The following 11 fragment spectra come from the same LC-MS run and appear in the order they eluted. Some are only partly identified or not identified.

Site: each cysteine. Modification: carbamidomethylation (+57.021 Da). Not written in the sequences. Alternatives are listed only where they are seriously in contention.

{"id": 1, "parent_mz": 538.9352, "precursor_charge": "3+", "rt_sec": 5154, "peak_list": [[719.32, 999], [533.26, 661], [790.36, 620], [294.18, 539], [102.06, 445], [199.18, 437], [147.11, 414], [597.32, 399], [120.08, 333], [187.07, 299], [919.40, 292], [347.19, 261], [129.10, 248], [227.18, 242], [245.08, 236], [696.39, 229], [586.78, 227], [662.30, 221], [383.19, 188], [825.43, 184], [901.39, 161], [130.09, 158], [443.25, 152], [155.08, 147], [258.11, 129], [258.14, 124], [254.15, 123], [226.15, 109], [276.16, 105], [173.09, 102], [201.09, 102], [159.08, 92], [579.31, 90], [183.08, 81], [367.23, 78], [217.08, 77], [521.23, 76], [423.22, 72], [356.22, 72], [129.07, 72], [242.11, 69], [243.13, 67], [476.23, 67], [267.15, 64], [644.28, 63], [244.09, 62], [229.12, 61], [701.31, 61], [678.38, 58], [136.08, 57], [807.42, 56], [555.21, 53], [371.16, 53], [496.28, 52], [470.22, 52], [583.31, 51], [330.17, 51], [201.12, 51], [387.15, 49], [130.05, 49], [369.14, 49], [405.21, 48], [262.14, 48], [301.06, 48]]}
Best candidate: LLESPGVEAGEGEAEK
Confidence: confident, 99%
Monoisotopic mass: 1613.7784 Da
Backbone bonds with an ion: 13 of 15
Observed mass: 1613.784 Da
Order not fixed by the main ion series: P5-G6
Assigned peaks: {"y7": 719.32, "y5": 533.26, "y8": 790.36, "Imm-E": 102.06, "a2": 199.18, "y1": 147.11, "b6": 597.32, "internal GE": 187.07, "y9": 919.40, "y3": 347.19, "y1-H2O": 129.10, "b2": 227.18, "b7": 696.39, "y12^2": 586.78, "y6": 662.30, "internal PGVE": 383.19, "b8": 825.43, "y9-H2O": 901.39, "y1-NH3": 130.09, "b4": 443.25, "internal PG": 155.08, "internal EAG": 258.11, "y2-H2O": 258.14, "internal PGV": 254.15, "y2": 276.16, "internal EA-CO": 173.09, "internal EA": 201.09, "internal GE-CO": 159.08, "b6-H2O": 579.31, "internal EA-H2O": 183.08, "internal ES": 217.08, "b3": 356.22, "internal AG": 129.07, "internal SPG": 242.11, "internal LE": 243.13, "y4": 476.23, "y6-H2O": 644.28, "internal GEG": 244.09, "internal VE": 229.12, "y7-H2O": 701.31, "b7-H2O": 678.38, "b8-H2O": 807.42, "internal ESPG": 371.16, "y3-NH3": 330.17, "internal VE-CO": 201.12, "internal EAGE": 387.15}

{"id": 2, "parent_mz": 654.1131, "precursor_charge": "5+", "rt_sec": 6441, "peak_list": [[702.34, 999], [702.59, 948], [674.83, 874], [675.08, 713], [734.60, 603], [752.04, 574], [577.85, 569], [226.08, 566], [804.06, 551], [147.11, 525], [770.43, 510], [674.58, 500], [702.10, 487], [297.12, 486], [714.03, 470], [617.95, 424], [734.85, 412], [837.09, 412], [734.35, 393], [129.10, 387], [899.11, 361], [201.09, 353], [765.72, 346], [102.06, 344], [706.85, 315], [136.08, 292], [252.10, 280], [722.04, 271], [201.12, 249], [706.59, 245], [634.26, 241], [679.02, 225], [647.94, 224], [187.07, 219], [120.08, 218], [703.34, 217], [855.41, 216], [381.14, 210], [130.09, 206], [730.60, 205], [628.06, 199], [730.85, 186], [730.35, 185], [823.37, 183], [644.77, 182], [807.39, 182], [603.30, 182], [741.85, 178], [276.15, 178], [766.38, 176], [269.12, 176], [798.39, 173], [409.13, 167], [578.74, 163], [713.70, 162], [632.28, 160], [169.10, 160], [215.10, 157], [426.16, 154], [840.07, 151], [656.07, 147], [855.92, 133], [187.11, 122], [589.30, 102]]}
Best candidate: ENAEQGEVDMESHRN[Deamidated]ANAEPAVQRTLLEK
Confidence: possible, 60%
Other possibilities: ENAEQGEVDMESHRNAN[Deamidated]AEPAVQRTLLEK (unlikely, 15%); ENAEQ[Deamidated]GEVDMESHRNANAEPAVQRTLLEK (unlikely, 10%)
Localization is not certain.
Observed mass: 3265.529 Da
Assigned peaks for the leading candidate: {"y10^2": 577.85, "b2-H2O": 226.08, "y21^3": 804.06, "y1": 147.11, "y14^2": 770.43, "b3-H2O": 297.12, "y22^3": 837.09, "y1-H2O": 129.10, "y24^3": 899.11, "y20^3": 765.72, "a1": 102.06, "y19^3": 722.04, "y18^3": 679.02, "y1-NH3": 130.09, "y2": 276.15, "b4-H2O": 426.16}

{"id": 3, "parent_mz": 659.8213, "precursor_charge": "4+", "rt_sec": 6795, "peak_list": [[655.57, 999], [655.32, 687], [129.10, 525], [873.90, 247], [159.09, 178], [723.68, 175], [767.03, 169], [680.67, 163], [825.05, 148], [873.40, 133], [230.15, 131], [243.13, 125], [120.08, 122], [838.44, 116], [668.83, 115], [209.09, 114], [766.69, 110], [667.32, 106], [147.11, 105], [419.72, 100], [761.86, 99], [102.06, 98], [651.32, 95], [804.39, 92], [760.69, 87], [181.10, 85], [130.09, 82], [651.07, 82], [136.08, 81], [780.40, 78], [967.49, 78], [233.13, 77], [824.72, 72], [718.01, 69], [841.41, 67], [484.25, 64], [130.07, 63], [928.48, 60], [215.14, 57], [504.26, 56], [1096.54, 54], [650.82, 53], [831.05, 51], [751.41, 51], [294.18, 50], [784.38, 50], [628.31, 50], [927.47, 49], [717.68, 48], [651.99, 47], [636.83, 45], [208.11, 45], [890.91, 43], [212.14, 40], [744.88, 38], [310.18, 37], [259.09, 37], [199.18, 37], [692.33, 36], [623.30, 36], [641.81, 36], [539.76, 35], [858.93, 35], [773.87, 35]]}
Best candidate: QPLEESASRAPSTWEESGLRYDK
Confidence: confident, 99%
Monoisotopic mass: 2635.2514 Da
Backbone bonds with an ion: 12 of 22
Observed mass: 2635.256 Da
Order not fixed by the main ion series: Q1-P2, S6-A10, P11-S12, G18-D22
Assigned peaks: {"prec-NH3^4": 655.57, "prec-H2O^4": 655.32, "y1-H2O": 129.10, "Imm-W": 159.09, "y19^3": 723.68, "y20^3 M+1": 767.03, "y18^3": 680.67, "internal LE": 243.13, "y7": 838.44, "b13-H2O^2": 668.83, "b2-NH3": 209.09, "y20^3": 766.69, "y1": 147.11, "y7^2": 419.72, "b14-H2O^2": 761.86, "Imm-E": 102.06, "y21^3": 804.39, "y1-NH3": 130.09, "Imm-Y": 136.08, "y8": 967.49, "y8^2": 484.25, "internal LE-CO": 215.14, "y9": 1096.54, "y6": 751.41, "y13^2": 784.38, "b2-H2O": 208.11, "b16-H2O^2": 890.91, "internal EE": 259.09, "y11^2": 692.33, "y10^2": 641.81, "y9-H2O^2": 539.76}

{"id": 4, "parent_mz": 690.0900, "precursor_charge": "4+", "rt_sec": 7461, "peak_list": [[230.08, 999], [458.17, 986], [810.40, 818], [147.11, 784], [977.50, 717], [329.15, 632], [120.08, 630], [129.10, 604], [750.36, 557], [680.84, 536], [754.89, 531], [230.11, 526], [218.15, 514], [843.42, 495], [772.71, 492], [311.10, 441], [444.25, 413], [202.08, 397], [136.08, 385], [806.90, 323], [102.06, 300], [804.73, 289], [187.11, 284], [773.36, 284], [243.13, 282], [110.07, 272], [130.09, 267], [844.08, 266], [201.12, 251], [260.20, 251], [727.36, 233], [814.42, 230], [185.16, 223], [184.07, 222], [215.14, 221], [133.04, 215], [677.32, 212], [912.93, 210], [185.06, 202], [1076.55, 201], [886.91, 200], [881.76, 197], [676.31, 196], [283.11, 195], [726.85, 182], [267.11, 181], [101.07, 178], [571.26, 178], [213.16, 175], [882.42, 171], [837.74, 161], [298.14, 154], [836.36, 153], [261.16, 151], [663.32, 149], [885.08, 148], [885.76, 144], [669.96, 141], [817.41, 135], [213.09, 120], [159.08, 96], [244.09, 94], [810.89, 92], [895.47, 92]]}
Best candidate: NDVLSRSNVCIN[Deamidated]GNHVYLEQPEAK
Confidence: likely, 80%
Other possibilities: NDVLSRSNVCINGN[Deamidated]HVYLEQPEAK (unlikely, 20%)
Localization is not certain.
Observed mass: 2756.331 Da
Assigned peaks for the leading candidate: {"b2": 230.08, "y21^3": 810.40, "y1": 147.11, "y8": 977.50, "b3": 329.15, "y1-H2O": 129.10, "y13^2": 750.36, "y2": 218.15, "y22^3": 843.42, "y20^3": 772.71, "y4": 444.25, "a2": 202.08, "Imm-Y": 136.08, "y14^2": 806.90, "Imm-E": 102.06, "internal LE": 243.13, "Imm-H": 110.07, "y1-NH3": 130.09, "y2-NH3": 201.12, "internal VL-CO": 185.16, "internal LE-CO": 215.14, "Imm-C(cam)": 133.04, "y9": 1076.55, "y15^2": 886.91, "y23^3": 881.76, "Imm-Q": 101.07, "internal VL": 213.16, "b16-NH3^2": 882.42, "internal PEA": 298.14}

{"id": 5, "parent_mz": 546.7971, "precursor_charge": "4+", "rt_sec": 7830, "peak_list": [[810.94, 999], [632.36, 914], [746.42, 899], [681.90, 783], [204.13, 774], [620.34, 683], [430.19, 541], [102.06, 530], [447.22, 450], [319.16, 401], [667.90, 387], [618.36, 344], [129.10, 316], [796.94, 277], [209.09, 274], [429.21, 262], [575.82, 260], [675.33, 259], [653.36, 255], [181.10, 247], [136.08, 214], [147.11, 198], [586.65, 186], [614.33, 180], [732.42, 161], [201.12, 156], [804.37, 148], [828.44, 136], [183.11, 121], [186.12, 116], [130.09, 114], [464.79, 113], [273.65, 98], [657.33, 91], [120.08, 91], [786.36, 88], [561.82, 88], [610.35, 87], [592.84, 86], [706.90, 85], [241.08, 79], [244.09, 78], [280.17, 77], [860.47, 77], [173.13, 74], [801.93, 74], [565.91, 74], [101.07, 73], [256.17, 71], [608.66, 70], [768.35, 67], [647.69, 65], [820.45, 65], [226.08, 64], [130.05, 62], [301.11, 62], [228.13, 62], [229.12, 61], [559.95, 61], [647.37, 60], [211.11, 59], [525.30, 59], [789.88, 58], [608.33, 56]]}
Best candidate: EPVTTRQVRTIVEEVQDGK
Confidence: confident, 99%
Monoisotopic mass: 2183.1546 Da
Backbone bonds with an ion: 10 of 18
Observed mass: 2183.159 Da
Order not fixed by the main ion series: E1-P2, T5-V12
Assigned peaks: {"b14-H2O^2": 810.94, "b11-H2O^2": 632.36, "b13-H2O^2": 746.42, "b12-H2O^2": 681.90, "y2": 204.13, "y16^3": 620.34, "y4-NH3": 430.19, "a1": 102.06, "y4": 447.22, "y3": 319.16, "y1-H2O": 129.10, "b2-H2O": 209.09, "y4-H2O": 429.21, "b10-H2O^2": 575.82, "y6": 675.33, "y17^3": 653.36, "y1": 147.11, "y15^3": 586.65, "internal VT": 201.12, "y7": 804.37, "internal VT-H2O": 183.11, "y2-H2O": 186.12, "y1-NH3": 130.09, "y5^2": 273.65, "y7-H2O": 786.36, "internal QD": 244.09, "b15-H2O^2": 860.47, "internal VT-CO": 173.13, "Imm-Q": 101.07, "y14-NH3^2": 820.45, "internal QDG": 301.11, "internal QV": 228.13, "internal VE": 229.12, "internal VE-H2O": 211.11, "b9-H2O^2": 525.30}

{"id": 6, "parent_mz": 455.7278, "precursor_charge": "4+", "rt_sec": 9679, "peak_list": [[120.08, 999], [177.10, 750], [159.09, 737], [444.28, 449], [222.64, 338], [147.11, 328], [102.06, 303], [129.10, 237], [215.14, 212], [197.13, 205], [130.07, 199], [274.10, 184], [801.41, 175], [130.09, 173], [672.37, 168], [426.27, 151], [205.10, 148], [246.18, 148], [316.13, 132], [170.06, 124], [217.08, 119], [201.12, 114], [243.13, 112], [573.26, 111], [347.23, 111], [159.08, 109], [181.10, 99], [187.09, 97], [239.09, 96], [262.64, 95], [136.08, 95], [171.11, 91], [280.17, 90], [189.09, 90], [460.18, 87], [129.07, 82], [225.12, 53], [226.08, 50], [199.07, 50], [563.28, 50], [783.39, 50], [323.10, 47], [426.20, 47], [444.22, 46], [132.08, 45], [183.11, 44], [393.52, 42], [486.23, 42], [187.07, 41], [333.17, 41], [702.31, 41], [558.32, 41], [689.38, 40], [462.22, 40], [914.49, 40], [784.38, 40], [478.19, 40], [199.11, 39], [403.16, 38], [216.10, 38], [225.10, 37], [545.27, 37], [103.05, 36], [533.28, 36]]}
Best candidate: GFSEGLWEIENNPTVK
Confidence: confident, 99%
Monoisotopic mass: 1818.8788 Da
Backbone bonds with an ion: 9 of 15
Observed mass: 1818.882 Da
Order not fixed by the main ion series: G1-F2, S3-G5, L6-E8, E10-N11
Assigned peaks: {"Imm-F": 120.08, "a2": 177.10, "Imm-W": 159.09, "y4": 444.28, "y4^2": 222.64, "y1": 147.11, "Imm-E": 102.06, "y1-H2O": 129.10, "internal EI-CO": 215.14, "internal SEG": 274.10, "y7": 801.41, "y1-NH3": 130.09, "y4-H2O": 426.27, "b2": 205.10, "y2": 246.18, "internal WE": 316.13, "internal SE": 217.08, "internal TV": 201.12, "internal EI": 243.13, "b6-H2O": 573.26, "y3": 347.23, "internal EG-CO": 159.08, "internal PT-H2O": 181.10, "b2-H2O": 187.09, "internal GL": 171.11, "internal SE-CO": 189.09, "b5-H2O": 460.18, "internal EI-H2O": 225.12, "internal SE-H2O": 199.07, "y7-H2O": 783.39, "internal TV-H2O": 183.11, "internal EGLW": 486.23, "internal EG": 187.07, "y5": 558.32, "y8": 914.49, "y7-NH3": 784.38, "b5": 478.19, "internal PT": 199.11, "b4-H2O": 403.16}

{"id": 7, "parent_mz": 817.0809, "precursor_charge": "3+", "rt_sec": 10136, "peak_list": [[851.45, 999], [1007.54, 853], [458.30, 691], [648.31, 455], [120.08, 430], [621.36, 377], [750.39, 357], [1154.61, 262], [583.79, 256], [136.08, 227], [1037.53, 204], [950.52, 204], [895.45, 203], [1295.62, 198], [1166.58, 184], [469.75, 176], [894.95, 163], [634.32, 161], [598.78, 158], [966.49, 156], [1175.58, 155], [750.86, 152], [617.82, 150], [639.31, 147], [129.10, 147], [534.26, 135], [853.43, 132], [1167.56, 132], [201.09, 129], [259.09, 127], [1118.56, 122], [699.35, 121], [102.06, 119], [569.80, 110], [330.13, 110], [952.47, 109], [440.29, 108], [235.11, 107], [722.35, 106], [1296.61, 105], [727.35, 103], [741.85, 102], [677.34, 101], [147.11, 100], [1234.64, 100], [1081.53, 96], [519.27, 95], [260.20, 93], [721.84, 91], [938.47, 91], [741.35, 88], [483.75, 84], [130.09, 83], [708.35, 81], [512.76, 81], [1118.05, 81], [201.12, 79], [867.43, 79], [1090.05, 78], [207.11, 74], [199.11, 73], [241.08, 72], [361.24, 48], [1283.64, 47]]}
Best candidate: VDGPAQRELAEEFGVTEYPTLK
Confidence: confident, 99%
Monoisotopic mass: 2448.2173 Da
Backbone bonds with an ion: 13 of 21
Observed mass: 2448.221 Da
Order not fixed by the main ion series: D2-L9, T16-E17
Assigned peaks: {"y7": 851.45, "y9": 1007.54, "y4": 458.30, "b12^2": 648.31, "Imm-F": 120.08, "y5": 621.36, "y10": 1154.61, "b11^2": 583.79, "Imm-Y": 136.08, "b10": 1037.53, "y8": 950.52, "b12": 1295.62, "b11": 1166.58, "b9": 966.49, "y21^2": 1175.58, "b12-H2O^2": 639.31, "y1-H2O": 129.10, "internal AE": 201.09, "internal EE": 259.09, "Imm-E": 102.06, "internal AEE": 330.13, "y4-H2O": 440.29, "b13^2 M+1": 722.35, "b14-H2O^2 M+1": 741.85, "y1": 147.11, "b10^2": 519.27, "y2": 260.20, "b13^2": 721.84, "b14-H2O^2": 741.35, "b9^2": 483.75, "y1-NH3": 130.09, "internal VT": 201.12, "internal PT": 199.11, "internal EE-H2O": 241.08, "y3": 361.24, "y11": 1283.64}

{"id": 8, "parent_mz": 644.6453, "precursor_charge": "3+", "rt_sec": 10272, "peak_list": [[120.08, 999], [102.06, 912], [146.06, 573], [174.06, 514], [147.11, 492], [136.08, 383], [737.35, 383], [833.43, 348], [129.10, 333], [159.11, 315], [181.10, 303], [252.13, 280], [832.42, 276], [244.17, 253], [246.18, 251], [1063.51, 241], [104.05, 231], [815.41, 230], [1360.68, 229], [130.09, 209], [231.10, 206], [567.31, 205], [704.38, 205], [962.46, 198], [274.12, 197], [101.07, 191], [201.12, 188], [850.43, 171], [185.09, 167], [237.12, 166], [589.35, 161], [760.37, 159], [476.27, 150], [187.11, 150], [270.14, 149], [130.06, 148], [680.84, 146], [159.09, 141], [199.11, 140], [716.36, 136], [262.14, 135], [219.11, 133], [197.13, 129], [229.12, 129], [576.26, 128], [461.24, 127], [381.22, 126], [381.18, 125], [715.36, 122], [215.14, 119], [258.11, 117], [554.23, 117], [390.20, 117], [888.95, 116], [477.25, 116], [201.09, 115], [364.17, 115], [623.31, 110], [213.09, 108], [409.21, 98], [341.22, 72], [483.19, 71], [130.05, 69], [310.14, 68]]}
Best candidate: [Acetyl]-MEPTAPSLTEEDLTEVK
Confidence: confident, 99%
Monoisotopic mass: 1930.9081 Da
Backbone bonds with an ion: 12 of 16
Observed mass: 1930.914 Da
Order not fixed by the main ion series: P3-T4, P6-L8, T14-E15
Assigned peaks: {"Imm-E": 102.06, "a1": 146.06, "b1": 174.06, "y1": 147.11, "y7": 833.43, "y1-H2O": 129.10, "internal PTA-H2O": 252.13, "y2": 246.18, "y9": 1063.51, "Imm-M": 104.05, "y15^2": 815.41, "y12": 1360.68, "y1-NH3": 130.09, "internal PTAPSL": 567.31, "y6": 704.38, "y8": 962.46, "y5": 589.35, "y4": 476.27, "internal PTA": 270.14, "y12^2": 680.84, "y13^2": 716.36, "b5-H2O": 554.23, "y11-H2O^2": 623.31, "b4-H2O": 483.19}

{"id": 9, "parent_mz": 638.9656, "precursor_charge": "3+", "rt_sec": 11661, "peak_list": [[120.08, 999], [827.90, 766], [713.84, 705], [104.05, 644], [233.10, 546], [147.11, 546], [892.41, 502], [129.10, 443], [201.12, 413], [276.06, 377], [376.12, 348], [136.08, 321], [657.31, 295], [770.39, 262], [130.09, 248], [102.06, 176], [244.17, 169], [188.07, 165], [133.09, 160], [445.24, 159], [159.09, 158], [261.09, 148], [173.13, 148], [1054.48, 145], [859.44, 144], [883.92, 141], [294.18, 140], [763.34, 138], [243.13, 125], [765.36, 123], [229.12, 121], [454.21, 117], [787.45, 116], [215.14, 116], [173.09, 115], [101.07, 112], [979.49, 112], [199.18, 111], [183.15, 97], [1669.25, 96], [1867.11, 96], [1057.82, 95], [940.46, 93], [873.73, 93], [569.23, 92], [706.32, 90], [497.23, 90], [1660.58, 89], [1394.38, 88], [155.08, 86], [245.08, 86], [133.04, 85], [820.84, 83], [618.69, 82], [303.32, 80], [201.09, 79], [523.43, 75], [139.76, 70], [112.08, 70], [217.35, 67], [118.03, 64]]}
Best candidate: MEDILCVLTRDDCFK
Confidence: confident, 99%
Monoisotopic mass: 1913.8685 Da
Backbone bonds with an ion: 10 of 14
Observed mass: 1913.875 Da
Order not fixed by the main ion series: C6-V7, L8-D11
Assigned peaks: {"Imm-F": 120.08, "y13^2": 827.90, "y11^2": 713.84, "Imm-M": 104.05, "a2": 233.10, "y1": 147.11, "y14^2": 892.41, "y1-H2O": 129.10, "internal DI-CO": 201.12, "internal DC": 276.06, "b3": 376.12, "y10^2": 657.31, "y12^2": 770.39, "y1-NH3": 130.09, "Imm-E": 102.06, "b2": 261.09, "y8": 1054.48, "y14-NH3^2": 883.92, "y2": 294.18, "internal DI": 229.12, "y3": 454.21, "internal LT": 215.14, "y4": 569.23, "internal ED": 245.08, "Imm-C(cam)": 133.04}

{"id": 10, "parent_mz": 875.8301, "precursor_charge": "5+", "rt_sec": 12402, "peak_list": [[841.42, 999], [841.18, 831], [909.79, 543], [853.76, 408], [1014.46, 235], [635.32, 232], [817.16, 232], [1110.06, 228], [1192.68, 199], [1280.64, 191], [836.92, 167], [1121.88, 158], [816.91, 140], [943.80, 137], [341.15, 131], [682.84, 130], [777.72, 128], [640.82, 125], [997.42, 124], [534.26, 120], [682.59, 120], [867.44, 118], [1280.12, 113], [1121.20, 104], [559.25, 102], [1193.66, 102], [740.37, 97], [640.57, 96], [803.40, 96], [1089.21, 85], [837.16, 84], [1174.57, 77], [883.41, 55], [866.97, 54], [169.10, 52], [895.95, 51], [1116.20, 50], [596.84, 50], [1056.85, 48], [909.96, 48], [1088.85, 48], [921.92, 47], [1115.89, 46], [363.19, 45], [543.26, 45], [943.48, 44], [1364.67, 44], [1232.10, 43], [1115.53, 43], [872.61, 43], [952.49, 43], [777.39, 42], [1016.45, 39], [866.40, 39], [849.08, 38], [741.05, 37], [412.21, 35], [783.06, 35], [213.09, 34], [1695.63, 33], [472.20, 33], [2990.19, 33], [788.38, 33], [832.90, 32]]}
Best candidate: ENLDPSNLMPPPNQTPAPDQPFALSTVREESSIPRADSEK
Confidence: probable, 90%
Monoisotopic mass: 4374.1074 Da
Backbone bonds with an ion: 11 of 39
Observed mass: 4374.114 Da
Order not fixed by the main ion series: E1-D4, P5-L8, P10-Q14, P16-A17, P18-D19, P21-A23, S25-D37, S38-K40
Assigned peaks: {"y25^3": 909.79, "y23^3": 853.76, "b9": 1014.46, "y17^3": 635.32, "y20^2": 1110.06, "internal PDQ": 341.15, "b9-NH3": 997.42, "internal PPPNQ": 534.26, "y23^2": 1280.12, "y20^3": 740.37, "b8": 883.41, "y16^2": 895.95, "y3": 363.19, "internal PSNLM": 543.26, "y26^3": 943.48, "y17^2": 952.49, "b8-NH3": 866.40, "y21^3": 783.06, "b4": 472.20}

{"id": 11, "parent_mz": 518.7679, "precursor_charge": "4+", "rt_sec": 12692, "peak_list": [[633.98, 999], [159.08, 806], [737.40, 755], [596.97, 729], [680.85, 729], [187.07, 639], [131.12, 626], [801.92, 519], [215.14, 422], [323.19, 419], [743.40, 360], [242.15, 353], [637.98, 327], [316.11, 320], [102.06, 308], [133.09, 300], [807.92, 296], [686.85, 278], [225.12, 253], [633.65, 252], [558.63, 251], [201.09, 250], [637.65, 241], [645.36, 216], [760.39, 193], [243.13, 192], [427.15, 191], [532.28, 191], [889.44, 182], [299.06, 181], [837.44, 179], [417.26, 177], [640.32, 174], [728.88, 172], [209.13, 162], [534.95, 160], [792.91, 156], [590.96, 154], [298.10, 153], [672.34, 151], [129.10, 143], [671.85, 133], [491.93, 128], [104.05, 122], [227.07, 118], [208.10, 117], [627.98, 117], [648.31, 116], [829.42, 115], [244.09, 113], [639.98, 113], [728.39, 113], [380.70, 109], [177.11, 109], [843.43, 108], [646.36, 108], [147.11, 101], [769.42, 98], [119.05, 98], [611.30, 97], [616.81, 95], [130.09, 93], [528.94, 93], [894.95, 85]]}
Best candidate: [Acetyl]-LQDAEIARLMEDLDRNK
Confidence: confident, 99%
Monoisotopic mass: 2071.0368 Da
Backbone bonds with an ion: 11 of 16
Observed mass: 2071.042 Da
Order not fixed by the main ion series: L1-Q2, A7-M10, R15-N16
Assigned peaks: {"y12^2": 737.40, "y15^3": 596.97, "y11^2": 680.85, "y13^2": 801.92, "y5^2": 323.19, "internal DAE": 316.11, "Imm-E": 102.06, "y14^3": 558.63, "y5": 645.36, "y6": 760.39, "y4": 532.28, "y7": 889.44, "y14^2": 837.44, "y3": 417.26, "y12-NH3^2": 728.88, "y3^2": 209.13, "y13^3": 534.95, "y13-H2O^2": 792.91, "internal DAE-H2O": 298.10, "y11-NH3^2": 672.34, "y1-H2O": 129.10, "y11-H2O^2": 671.85, "y12^3": 491.93, "Imm-M": 104.05, "b11-NH3^2": 648.31, "y12-H2O^2": 728.39, "y6^2": 380.70, "y1": 147.11, "y1-NH3": 130.09, "y15^2": 894.95}

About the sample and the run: The sample was taken from Homo sapiens. Digested with trypsin. Frag. method: HCD.